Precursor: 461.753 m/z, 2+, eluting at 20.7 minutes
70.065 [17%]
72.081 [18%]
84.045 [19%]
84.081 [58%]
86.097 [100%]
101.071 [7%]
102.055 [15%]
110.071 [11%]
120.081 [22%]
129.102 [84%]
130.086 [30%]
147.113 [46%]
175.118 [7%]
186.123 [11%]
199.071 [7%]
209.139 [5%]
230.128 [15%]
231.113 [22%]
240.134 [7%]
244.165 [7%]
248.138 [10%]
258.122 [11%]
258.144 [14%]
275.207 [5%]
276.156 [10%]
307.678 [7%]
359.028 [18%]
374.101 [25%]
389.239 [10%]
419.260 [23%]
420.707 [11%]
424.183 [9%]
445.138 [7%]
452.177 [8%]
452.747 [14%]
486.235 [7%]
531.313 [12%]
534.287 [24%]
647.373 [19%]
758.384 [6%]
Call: QFLDSGKK
Conf.: 99%
Other contenders: none close
Modifications: none | Calculated mass: 921.4920 Da | Intensity explained: 65% | Observed mass: 921.491 Da
Fragment matches:
70.065 [17%] "unknown"
72.081 [18%] "unknown"
84.045 [19%] "imm(Q-NH3)"
84.081 [58%] "imm(K-NH3)"
86.097 [100%] "imm(L/I)"
101.071 [7%] "a1"
102.055 [15%] "unknown"
110.071 [11%] "unknown"
120.081 [22%] "imm(F)"
129.102 [84%] "y1-H2O"
130.086 [30%] "y1-NH3"
147.113 [46%] "y1"
175.118 [7%] "unknown"
186.123 [11%] "int(GK)"
199.071 [7%] "unknown"
209.139 [5%] "unknown"
230.128 [15%] "unknown"
231.113 [22%] "unknown"
240.134 [7%] "unknown"
244.165 [7%] "unknown"
248.138 [10%] "a2"
258.122 [11%] "b2-H2O"
258.144 [14%] "unknown"
275.207 [5%] "y2"
276.156 [10%] "unknown"
307.678 [7%] "unknown"
359.028 [18%] "unknown"
374.101 [25%] "unknown"
389.239 [10%] "unknown"
419.260 [23%] "y4"
420.707 [11%] "unknown"
424.183 [9%] "unknown"
445.138 [7%] "unknown"
452.177 [8%] "unknown"
452.747 [14%] "prec-H2O 2+"
486.235 [7%] "b4-H2O"
531.313 [12%] "unknown"
534.287 [24%] "y5"
647.373 [19%] "y6"
758.384 [6%] "b7-H2O"

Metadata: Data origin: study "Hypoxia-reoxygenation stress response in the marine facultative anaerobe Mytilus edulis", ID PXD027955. The sample is from Mytilus edulis. The sample: material: digestive gland mitochondria; extract: phosphoprotein enrichment; treatment: normoxic control. The sample was digested using trypsin. Note that the instrument was Q Exactive.